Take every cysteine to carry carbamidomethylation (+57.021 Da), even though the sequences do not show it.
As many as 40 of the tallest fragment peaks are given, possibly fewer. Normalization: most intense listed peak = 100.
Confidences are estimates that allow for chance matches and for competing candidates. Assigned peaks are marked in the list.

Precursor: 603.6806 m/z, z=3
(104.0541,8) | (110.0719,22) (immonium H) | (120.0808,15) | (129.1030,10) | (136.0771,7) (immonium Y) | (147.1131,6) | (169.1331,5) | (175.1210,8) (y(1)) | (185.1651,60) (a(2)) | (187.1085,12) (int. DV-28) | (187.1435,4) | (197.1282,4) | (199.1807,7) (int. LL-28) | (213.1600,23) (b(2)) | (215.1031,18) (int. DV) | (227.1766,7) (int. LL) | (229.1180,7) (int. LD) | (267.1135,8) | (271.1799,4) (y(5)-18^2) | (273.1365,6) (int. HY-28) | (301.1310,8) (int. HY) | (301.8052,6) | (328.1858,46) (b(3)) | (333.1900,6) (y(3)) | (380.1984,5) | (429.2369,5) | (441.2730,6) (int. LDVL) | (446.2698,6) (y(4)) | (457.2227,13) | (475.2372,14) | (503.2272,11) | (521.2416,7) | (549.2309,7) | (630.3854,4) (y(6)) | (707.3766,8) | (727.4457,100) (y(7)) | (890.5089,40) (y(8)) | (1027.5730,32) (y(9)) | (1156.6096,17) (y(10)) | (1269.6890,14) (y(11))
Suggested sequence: VLDVLLEHYPALITGR (confidence 0.99)
Chemical formula: C84H137N21O23 | Intensity explained: 77% | Bond coverage: 11 of 15 | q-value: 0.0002 | Protein: Testis expressed gene 10 (Predicted) (Tex10, A6KJF4) | Position in protein: 163-178 | Measured neutral mass: 1808.020 Da | Order not fixed by the main ion series: V1-L2, V4-L5, A11-L12, T14-G15

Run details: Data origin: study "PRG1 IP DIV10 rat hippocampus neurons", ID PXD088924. Sample organism: Rattus norvegicus. Endogenous PRG1 (PLPPR4) was immunoprecipitated from primary rat hippocampal neurons at 10 days in vitro to find co-purifying proteins. Four acquisitions compare anti-PRG1 with mouse IgG isotype control immunoprecipitations, each with and without added CaCl2. Conditions of this sample: material: primary hippocampal neurons, immunoprecipitate; time: 10 days in vitro. The digest was prepared with trypsin. Instrument used: Q Exactive HF-X. Fragment peaks have been charge-reduced to 1+ wherever their charge could be determined.